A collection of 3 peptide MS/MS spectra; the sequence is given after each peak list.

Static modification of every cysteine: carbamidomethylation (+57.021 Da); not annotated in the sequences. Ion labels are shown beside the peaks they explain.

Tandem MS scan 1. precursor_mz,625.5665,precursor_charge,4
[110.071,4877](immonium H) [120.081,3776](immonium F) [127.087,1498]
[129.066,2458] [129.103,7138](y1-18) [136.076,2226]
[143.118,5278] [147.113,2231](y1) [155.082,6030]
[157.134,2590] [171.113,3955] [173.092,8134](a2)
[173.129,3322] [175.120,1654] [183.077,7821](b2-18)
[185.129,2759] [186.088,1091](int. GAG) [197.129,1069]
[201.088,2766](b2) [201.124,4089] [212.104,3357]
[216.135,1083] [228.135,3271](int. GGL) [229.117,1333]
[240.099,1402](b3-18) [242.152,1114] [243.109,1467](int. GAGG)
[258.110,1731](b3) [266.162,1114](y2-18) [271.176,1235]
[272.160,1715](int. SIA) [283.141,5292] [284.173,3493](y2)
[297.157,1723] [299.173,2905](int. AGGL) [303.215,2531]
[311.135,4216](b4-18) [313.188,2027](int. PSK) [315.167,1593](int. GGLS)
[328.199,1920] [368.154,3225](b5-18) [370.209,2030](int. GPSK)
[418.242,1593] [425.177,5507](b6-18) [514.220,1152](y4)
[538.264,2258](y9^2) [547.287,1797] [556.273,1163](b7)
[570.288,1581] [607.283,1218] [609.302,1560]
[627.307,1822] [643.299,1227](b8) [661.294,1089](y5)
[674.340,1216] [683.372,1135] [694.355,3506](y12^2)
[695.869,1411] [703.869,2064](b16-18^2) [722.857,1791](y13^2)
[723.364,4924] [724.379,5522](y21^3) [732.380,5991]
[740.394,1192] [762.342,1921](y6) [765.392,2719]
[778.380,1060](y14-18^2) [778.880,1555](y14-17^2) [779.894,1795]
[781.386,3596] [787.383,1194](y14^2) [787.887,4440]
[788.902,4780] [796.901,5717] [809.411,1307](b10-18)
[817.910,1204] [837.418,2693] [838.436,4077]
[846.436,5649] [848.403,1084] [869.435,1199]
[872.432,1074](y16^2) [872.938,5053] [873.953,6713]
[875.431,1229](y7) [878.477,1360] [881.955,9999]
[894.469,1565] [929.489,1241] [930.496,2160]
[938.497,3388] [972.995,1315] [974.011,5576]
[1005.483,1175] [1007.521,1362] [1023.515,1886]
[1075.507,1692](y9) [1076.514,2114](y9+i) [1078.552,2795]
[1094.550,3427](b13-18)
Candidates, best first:
- EAGAGGLSIAVEGPSKAEITFDDHK (high)

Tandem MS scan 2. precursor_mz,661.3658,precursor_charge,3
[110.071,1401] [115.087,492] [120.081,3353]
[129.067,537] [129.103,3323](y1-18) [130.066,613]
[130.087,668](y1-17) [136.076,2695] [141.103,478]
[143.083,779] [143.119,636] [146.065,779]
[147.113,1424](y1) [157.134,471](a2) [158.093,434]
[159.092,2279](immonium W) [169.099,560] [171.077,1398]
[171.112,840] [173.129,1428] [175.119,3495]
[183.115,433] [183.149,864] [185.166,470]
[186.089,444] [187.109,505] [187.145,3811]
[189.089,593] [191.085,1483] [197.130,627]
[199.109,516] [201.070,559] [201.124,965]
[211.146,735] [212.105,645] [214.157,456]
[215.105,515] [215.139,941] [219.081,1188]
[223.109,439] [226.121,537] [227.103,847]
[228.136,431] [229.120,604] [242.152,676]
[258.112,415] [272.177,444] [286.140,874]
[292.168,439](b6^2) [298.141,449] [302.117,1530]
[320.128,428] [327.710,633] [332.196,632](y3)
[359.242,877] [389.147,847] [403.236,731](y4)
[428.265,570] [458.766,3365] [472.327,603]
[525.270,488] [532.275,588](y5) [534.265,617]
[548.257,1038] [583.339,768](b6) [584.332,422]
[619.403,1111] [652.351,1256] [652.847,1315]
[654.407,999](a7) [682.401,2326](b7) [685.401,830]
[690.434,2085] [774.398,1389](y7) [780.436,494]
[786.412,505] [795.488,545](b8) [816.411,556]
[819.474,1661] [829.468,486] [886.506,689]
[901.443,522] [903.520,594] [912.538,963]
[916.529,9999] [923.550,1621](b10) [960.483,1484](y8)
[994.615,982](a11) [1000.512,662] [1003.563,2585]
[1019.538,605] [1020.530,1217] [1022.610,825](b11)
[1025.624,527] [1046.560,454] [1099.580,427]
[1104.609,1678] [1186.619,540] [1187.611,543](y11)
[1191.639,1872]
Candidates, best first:
- ALRGANVIAGVWLEEAGQK (high)

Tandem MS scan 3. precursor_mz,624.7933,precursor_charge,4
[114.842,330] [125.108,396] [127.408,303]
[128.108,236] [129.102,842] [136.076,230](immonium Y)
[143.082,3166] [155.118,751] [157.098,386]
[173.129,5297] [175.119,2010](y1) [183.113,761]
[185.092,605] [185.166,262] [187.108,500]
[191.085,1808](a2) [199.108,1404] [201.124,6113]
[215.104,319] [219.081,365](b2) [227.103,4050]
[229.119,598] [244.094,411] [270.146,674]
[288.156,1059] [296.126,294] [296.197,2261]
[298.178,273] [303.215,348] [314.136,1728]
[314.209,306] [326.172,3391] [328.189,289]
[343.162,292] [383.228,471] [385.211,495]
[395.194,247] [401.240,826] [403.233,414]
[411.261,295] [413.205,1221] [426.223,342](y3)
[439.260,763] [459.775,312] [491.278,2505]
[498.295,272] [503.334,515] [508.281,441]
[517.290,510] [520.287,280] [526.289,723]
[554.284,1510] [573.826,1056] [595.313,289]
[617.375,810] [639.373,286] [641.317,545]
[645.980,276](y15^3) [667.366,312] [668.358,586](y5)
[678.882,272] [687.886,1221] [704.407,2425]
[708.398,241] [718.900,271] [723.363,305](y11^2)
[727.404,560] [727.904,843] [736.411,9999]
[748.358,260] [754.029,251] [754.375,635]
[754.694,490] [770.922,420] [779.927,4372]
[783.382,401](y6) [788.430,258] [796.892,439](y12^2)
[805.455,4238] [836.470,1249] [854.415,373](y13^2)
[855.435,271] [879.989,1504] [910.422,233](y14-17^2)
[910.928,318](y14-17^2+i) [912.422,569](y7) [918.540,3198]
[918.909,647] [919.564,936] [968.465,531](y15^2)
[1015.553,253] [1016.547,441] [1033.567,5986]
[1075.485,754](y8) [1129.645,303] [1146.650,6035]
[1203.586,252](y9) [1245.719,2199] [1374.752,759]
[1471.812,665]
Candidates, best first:
- SMQDVVEDFKNKYEDEINHR (fairly high)

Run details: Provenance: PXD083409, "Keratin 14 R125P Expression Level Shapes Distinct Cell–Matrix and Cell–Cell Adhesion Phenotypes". The sample derives from Homo sapiens. Protein digestion was performed with trypsin. MS used: Q Exactive HF.